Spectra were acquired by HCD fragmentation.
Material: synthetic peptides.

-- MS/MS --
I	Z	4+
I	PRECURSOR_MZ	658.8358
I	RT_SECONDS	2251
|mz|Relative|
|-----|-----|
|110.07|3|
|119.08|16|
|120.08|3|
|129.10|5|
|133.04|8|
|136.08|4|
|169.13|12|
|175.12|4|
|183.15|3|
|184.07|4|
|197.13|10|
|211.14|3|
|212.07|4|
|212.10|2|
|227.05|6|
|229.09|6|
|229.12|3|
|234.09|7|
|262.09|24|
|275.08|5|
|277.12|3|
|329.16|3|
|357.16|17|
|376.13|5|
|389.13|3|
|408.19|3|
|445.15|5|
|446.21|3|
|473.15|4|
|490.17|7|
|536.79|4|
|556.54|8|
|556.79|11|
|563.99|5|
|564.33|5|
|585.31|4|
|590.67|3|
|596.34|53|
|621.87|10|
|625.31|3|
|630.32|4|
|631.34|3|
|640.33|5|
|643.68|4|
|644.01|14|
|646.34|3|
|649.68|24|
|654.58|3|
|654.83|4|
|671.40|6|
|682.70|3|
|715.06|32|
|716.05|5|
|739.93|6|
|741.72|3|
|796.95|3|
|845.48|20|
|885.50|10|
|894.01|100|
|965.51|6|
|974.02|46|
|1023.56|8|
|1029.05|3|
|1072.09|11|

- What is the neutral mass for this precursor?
  2631.314 Da, found by subtracting 1.00728 from the m/z and multiplying the difference by 4.

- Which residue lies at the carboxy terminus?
  Arginine [R].

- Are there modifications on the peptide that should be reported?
  Yes; carbamidomethylation on C2 and carbamidomethylation on C7.

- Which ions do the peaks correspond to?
  y1 +R (175.12); y11 2+ (621.87); y12 2+ +V (671.40); y13 2+ +H (739.93); y14 2+ +N (796.95); y15 2+ +P (845.48); y15 3+ (563.99); y16 2+ +P (894.01); y16 3+ (596.34); y17 2+ +C[Carbamidomethyl] (974.02); y17 3+ (649.68); y18 2+ +V (1023.56); y18 3+ (682.70); y19 2+ +P (1072.09); y19 3+ (715.06); b2 +TC[Carbamidomethyl] (262.09); b3 +N (376.13); b4 +N (490.17); y16-NH3 2+ (885.50); y17-NH3 2+ (965.51); b4-NH3 (473.15); a2 (234.09); p-NH3 4+ (654.58); internal PV-CO (169.13); internal PV (197.13); internal NP (212.10); internal NN (229.09); internal C[Carbamidomethyl]N (275.08); internal PVC[Carbamidomethyl] (357.16); internal C[Carbamidomethyl]NN (389.13); imm H (110.07); imm C(cam) (133.04); y15 3+ isotope (564.33); p-NH3 4+ isotope (654.83)

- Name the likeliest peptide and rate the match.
  TC[Carbamidomethyl]NNPVC[Carbamidomethyl]PPNHVVSLTNNLIGRR
Match confidence: near certain

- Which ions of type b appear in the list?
  b2, b3 and b4.

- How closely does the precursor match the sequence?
  From the calculated m/z, 658.8353, an error of +0.7 ppm follows.

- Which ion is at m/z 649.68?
  Assignment for m/z 649.68: y17 3+, i.e. the last 17 residues (CPPNHVVSLTNNLIGRR), charge 3+.